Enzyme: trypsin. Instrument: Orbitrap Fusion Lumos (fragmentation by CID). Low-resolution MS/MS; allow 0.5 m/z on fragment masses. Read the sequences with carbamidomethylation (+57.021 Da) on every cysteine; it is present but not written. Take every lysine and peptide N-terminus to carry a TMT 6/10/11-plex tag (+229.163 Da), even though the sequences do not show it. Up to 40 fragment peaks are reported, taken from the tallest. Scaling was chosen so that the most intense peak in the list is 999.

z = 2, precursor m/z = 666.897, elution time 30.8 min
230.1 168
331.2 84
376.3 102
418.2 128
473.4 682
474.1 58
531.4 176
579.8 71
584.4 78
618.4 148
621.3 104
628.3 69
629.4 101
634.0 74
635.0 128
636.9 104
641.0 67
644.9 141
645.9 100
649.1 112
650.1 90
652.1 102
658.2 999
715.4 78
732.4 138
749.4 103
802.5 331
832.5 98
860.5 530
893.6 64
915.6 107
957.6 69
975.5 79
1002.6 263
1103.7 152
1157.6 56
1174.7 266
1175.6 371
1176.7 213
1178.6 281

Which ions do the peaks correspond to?
b1	331.2
y1	376.3
b2	418.2
y2	473.4
b3	531.4
y3-NH3	584.4
b4	618.4
prec-H2O^2+	658.2
b5	732.4
y5	802.5
a6	832.5
b6	860.5
y6	915.6
b7	957.6
y7	1002.6

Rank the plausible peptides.
TSLSNQPK
How sure: 0.99

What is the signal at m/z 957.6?
The ion observed at m/z 957.6 is b7. It represents the first 7 residues (TSLSNQP), charge 1+.

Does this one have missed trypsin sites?
None.